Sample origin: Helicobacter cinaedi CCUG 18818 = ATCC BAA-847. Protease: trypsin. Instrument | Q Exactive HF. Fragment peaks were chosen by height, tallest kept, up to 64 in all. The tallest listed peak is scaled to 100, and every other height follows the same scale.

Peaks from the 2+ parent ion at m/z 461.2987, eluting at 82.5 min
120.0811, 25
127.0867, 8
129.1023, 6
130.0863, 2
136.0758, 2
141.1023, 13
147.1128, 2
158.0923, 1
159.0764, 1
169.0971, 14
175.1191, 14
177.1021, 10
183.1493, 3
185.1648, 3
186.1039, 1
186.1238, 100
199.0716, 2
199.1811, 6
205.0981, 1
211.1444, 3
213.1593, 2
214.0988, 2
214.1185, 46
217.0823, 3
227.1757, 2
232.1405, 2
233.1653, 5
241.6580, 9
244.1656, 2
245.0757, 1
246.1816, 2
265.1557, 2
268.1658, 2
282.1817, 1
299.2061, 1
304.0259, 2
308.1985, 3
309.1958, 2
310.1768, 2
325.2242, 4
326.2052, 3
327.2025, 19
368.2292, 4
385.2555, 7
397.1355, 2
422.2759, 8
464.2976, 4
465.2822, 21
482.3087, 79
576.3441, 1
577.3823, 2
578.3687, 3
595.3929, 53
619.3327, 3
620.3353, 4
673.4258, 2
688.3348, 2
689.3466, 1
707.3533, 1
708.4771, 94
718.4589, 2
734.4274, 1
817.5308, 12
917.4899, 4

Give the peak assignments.
y1 175.1191, y3 385.2555, y4 482.3087, y4 2+ 241.6580, y5 595.3929, y6 708.4771, b2 214.1185, b3 327.2025, y1-NH3 158.0923, y3-NH3 368.2292, y4-H2O 464.2976, y4-NH3 465.2822, y5-NH3 578.3687, b3-H2O 309.1958, b3-NH3 310.1768, b4-H2O 422.2759, a2 186.1238, a3 299.2061, internal-LP-CO 183.1493, internal-VI-CO 185.1648, internal-IL-CO 199.1811, internal-LP 211.1444, internal-VI 213.1593, internal-IL 227.1757, internal-LPP 308.1985

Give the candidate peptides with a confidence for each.
NVILPPLR (99%)

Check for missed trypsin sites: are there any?
No site was missed.